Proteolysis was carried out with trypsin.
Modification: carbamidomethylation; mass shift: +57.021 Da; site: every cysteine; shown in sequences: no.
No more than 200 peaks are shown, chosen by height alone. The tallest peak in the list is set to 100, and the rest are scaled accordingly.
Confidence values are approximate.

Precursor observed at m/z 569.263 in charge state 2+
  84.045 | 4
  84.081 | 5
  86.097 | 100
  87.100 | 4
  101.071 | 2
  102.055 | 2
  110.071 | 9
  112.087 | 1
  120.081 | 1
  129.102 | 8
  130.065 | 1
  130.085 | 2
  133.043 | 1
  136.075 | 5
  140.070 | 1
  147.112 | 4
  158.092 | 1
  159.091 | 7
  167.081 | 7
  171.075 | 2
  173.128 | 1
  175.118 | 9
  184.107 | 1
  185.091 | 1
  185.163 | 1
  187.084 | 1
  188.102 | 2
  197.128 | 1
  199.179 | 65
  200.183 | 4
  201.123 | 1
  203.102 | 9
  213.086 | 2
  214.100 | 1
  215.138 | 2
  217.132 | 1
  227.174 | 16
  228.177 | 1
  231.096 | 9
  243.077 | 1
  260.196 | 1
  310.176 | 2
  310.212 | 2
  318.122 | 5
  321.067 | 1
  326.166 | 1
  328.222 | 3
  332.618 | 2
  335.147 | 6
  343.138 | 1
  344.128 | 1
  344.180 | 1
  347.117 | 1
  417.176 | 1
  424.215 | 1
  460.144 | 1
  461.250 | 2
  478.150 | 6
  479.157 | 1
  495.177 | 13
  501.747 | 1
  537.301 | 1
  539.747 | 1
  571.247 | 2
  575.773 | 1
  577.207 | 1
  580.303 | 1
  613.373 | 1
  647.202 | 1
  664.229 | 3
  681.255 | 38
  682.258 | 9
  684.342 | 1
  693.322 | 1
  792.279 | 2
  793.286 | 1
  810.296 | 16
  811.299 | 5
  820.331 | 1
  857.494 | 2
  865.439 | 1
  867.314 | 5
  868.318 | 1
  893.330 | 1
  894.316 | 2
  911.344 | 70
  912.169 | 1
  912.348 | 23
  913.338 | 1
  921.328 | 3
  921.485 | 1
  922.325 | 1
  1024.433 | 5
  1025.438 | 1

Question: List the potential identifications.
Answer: LITEWCCR 0.99

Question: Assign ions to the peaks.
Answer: 175.118 y1, 335.147 y2, 495.177 y3, 681.255 y4, 810.296 y5, 911.344 y6, 1024.433 y7, 227.174 b2, 328.222 b3, 158.092 y1-NH3, 318.122 y2-NH3, 478.150 y3-NH3, 664.229 y4-NH3, 332.618 y4-NH3++, 893.330 y6-H2O, 894.316 y6-NH3, 310.212 b3-H2O, 199.179 a2, 197.128 internal IT-H2O, 203.102 internal TE-CO, 213.086 internal TE-H2O, 215.138 internal IT, 231.096 internal TE, 321.067 internal CC, 326.166 internal ITE-H2O, 344.180 internal ITE, 347.117 internal WC, 417.176 internal TEW, 577.207 internal TEWC, 84.045 E-H2O immonium, 86.097 L/I immonium, 102.055 E immonium, 112.087 R-NH3 immonium, 133.043 C(cam) immonium, 159.091 W immonium, 87.100 L/I immonium isotope, 200.183 a2 isotope, 228.177 b2 isotope, 479.157 y3-NH3 isotope, 682.258 y4 isotope, 811.299 y5 isotope, 912.348 y6 isotope, 1025.438 y7 isotope

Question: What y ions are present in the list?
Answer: y1, y2, y3, y4, y5, y6 and y7.

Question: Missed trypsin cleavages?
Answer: None.

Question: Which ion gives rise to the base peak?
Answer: The ion L/I immonium gives the peak at m/z 86.097; it corresponds to the immonium ion of leucine or isoleucine.

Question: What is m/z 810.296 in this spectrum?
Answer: m/z 810.296 is y5: the last 5 residues (EWCCR), charge 1+.